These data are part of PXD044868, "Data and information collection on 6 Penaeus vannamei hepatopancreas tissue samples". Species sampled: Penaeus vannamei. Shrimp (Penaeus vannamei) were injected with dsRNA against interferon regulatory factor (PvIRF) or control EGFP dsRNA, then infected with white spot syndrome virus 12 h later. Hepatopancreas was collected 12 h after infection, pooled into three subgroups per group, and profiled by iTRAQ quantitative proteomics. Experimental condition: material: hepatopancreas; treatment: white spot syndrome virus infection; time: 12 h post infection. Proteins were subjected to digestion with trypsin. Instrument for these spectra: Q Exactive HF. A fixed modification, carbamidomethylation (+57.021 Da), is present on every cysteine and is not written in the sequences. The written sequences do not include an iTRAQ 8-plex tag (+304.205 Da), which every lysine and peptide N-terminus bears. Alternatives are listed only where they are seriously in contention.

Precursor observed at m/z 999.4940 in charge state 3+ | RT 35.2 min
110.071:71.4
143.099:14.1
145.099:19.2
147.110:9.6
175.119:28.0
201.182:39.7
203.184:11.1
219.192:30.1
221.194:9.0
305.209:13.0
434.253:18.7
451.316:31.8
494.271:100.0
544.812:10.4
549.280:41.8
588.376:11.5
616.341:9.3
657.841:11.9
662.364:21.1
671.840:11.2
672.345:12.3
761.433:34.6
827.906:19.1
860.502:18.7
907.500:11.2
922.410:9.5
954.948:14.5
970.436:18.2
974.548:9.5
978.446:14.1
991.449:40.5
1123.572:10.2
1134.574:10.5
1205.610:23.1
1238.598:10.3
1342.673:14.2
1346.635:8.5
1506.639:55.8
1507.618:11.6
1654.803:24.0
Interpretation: EDLVVNCAHPGYVDTDMTSHK
ID confidence: 0.99
Other possibilities: none in contention
Chemical formula: C114[13C]14H202N34[15N]2O42S2; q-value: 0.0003; Protein match: carbonyl reductase (NADPH) (C7M84_021111, A0A423SAA1); Species: Penaeus vannamei; Observed mass: 2995.460 Da; Stretches of unproven order: P10-V13, T15-D16, M17-S19
Peak labels: imm(H) = 110.071, b2+ = 549.280, b4+ = 761.433, y1+ = 451.316, y12+ = 1654.803, b8+ = 1205.610, b3+ = 662.364, y12++ = 827.906, b1+ = 434.253, b5+ = 860.502, b9+ = 1342.673, b9++ iso1 = 672.345, y2+ = 588.376, y5+ = 907.500, b9++ = 671.840, b7+ = 1134.574, y8+ = 1238.598, y7+ = 1123.572, b6+ = 974.548